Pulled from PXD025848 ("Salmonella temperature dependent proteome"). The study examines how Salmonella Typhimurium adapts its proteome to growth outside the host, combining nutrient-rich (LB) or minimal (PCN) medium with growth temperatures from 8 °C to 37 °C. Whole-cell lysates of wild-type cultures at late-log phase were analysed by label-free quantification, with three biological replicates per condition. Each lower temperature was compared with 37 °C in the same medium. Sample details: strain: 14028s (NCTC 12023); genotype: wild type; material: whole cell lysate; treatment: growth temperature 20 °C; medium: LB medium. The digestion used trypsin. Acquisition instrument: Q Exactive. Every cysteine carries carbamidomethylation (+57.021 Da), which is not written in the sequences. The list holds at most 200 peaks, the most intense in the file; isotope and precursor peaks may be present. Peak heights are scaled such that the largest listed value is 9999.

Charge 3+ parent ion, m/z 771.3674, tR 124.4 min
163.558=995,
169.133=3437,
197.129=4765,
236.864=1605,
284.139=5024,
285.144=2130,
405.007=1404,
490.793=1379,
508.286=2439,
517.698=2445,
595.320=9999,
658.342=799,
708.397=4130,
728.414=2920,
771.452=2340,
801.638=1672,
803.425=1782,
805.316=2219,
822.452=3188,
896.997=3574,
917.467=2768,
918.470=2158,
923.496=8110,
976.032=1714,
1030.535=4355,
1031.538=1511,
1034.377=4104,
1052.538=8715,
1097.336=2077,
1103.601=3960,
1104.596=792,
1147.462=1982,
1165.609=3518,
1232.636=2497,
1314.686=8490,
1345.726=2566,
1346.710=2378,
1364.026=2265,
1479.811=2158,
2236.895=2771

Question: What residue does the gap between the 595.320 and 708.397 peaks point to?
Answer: gap=113.077; residue=leucine or isoleucine (L/I); residue mass=113.084

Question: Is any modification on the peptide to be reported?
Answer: No, none to report.

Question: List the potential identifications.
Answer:
* MKDDEWNDIIETNLSSVFR (confidence 0.99)

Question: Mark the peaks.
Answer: 508.286 = y4, 517.698 = b8++, 595.320 = y5, 708.397 = y6, 805.316 = b6, 822.452 = y7, 923.496 = y8, 1034.377 = b8, 1052.538 = y9, 1147.462 = b9, 1165.609 = y10

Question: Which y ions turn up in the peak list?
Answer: y4, y5, y6, y7, y8, y9 and y10.

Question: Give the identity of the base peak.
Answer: What appears at m/z 595.320 is y5, namely the last 5 residues (SSVFR), charge 1+.